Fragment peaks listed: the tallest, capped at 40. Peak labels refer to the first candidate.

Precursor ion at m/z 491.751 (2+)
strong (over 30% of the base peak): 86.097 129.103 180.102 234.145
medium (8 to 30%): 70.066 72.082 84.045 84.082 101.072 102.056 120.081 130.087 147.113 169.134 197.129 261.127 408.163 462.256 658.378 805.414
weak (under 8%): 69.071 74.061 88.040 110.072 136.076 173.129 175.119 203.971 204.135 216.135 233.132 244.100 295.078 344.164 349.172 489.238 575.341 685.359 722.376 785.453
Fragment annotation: [(147.113, "y1"), (234.145, "y2"), (349.172, "y3"), (462.256, "y4"), (575.341, "y5"), (722.376, "y6"), (261.127, "b2"), (408.163, "b3"), (129.103, "y1-H2O"), (130.087, "y1-NH3"), (216.135, "y2-H2O"), (658.378, "y6-CH4SO"), (805.414, "y7-CH4SO"), (197.129, "b2-CH4SO"), (344.164, "b3-CH4SO"), (685.359, "b6-CH4SO"), (233.132, "a2"), (295.078, "internal M[Oxidation]M[Oxidation]"), (489.238, "internal M[Oxidation]ILD"), (84.082, "K-NH3 immonium"), (86.097, "L/I immonium"), (88.040, "D immonium")]
Possible identities: {"IM[Oxidation]M[Oxidation]ILDSK": "near certain, 99%"}
Chemical formula: C41H75N9O14S2
Explained intensity: 64%
Bond coverage: 6 of 7
Measured neutral mass: 981.487 Da
Order not shown by the fragments: I1-M2

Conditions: Peptides were generated by digestion with trypsin. Instrument = Q Exactive.